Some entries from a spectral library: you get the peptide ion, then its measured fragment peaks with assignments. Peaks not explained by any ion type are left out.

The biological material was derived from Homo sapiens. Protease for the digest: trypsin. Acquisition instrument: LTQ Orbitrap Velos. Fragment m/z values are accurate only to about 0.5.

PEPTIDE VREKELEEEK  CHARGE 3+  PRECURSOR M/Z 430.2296
129.0, 9 "y1-H2O or b2++"
147.0, 10 "y1"
239.1, 9 "b2-NH3"
256.1, 8 "b2"
276.1, 41 "y2"
321.7, 41 "b5++"
378.3, 32 "b6++"
507.4, 100 "b8++"
513.3, 38 "b4"
534.2, 32 "y4"
571.9, 61 "b9++"
642.3, 13 "b5"
643.3, 5 "b5 M+1"
647.3, 35 "y5"
648.3, 10 "y5 M+1"
755.3, 5 "b6"
758.3, 4 "y6-H2O"
776.3, 7 "y6"
777.4, 3 "y6 M+1"
866.4, 6 "b7-H2O"
884.4, 4 "b7"
How sure: near certain